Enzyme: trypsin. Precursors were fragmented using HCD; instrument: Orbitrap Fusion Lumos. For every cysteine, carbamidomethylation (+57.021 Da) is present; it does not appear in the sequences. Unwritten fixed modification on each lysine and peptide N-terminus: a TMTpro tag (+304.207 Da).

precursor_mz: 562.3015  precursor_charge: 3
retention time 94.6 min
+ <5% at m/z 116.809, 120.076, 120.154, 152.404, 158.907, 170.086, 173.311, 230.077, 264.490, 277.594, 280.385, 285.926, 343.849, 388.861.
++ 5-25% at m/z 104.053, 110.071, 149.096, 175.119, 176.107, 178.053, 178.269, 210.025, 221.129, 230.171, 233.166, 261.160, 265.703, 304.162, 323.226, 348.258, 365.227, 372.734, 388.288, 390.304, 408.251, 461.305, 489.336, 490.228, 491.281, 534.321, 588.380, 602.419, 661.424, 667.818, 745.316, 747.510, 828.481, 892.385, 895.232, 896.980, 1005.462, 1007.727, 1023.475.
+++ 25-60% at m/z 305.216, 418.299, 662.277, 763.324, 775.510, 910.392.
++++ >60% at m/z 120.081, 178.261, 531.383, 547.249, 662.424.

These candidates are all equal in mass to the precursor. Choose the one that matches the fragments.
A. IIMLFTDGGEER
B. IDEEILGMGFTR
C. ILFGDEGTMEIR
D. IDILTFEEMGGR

Candidate A.

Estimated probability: 0.99
Interpreted peaks:
m/z 175.119: y1+ +R
m/z 304.162: y2+ +E
m/z 490.228: y4+ +GE
m/z 547.249: y5+ +G
m/z 662.277: y6+ +D
m/z 763.324: y7+ +T
m/z 910.392: y8+ +F
m/z 1023.475: y9+ +L
m/z 418.299: b1+ +I
m/z 531.383: b2+ +I
m/z 662.424: b3+ +M
m/z 775.510: b4+ +L
m/z 745.316: y7-H2O+
m/z 892.385: y8-H2O+
m/z 1005.462: y9-H2O+
m/z 390.304: a1+
m/z 747.510: a4+
m/z 230.077: DGG internal
m/z 233.166: LF-CO internal
m/z 261.160: LF internal
m/z 104.053: imm(M)
m/z 120.081: imm(F)
m/z 305.216: tag ion